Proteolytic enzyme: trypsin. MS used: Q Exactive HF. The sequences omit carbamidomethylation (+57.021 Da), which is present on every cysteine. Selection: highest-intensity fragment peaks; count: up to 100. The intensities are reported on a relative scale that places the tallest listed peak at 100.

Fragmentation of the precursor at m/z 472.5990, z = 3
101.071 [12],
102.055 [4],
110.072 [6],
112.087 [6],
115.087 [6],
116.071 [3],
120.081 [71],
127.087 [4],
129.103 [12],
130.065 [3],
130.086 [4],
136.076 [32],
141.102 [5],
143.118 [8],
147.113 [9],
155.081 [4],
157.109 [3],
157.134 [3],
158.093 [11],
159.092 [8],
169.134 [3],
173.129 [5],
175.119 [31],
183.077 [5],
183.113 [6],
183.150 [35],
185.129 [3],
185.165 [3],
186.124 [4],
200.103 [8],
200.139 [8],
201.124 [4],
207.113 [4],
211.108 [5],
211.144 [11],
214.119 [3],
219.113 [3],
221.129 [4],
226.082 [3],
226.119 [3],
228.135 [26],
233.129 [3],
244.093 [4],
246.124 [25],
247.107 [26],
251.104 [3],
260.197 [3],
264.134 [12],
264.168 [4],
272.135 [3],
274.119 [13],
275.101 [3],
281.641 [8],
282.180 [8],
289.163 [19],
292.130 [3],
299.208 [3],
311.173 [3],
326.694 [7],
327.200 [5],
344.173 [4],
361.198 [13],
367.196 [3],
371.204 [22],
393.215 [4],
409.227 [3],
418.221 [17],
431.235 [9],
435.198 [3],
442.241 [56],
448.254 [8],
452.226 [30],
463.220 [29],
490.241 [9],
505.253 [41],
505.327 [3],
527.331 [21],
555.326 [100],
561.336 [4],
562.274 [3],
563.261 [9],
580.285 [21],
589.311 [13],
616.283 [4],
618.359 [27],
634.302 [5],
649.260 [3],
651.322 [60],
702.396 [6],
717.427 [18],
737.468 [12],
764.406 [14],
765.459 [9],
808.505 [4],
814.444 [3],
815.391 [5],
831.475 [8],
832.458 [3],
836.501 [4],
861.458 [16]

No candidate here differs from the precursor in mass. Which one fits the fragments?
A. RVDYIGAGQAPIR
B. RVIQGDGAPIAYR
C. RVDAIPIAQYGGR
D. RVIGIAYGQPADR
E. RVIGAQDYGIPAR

(C)

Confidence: very strong, 99%
Peak annotations:
  555.326 b5
  651.322 y6
  442.241 b4
  136.076 imm Y
  175.119 y1
  452.226 y4
  371.204 b3
  527.331 a5
  580.285 y5
  289.163 y3
  861.458 y8
  764.406 y7
  101.071 imm Q
  737.468 a7
  158.093 y1-NH3
  563.261 y5-NH3
  431.235 y8²⁺
  765.459 b7
  282.180 internal AIP
  326.694 b6²⁺
  112.087 imm R-NH3
  634.302 y6-NH3
  808.505 a8
  836.501 b8
  272.135 y3-NH3
  435.198 y4-NH3
  157.109 y1-H2O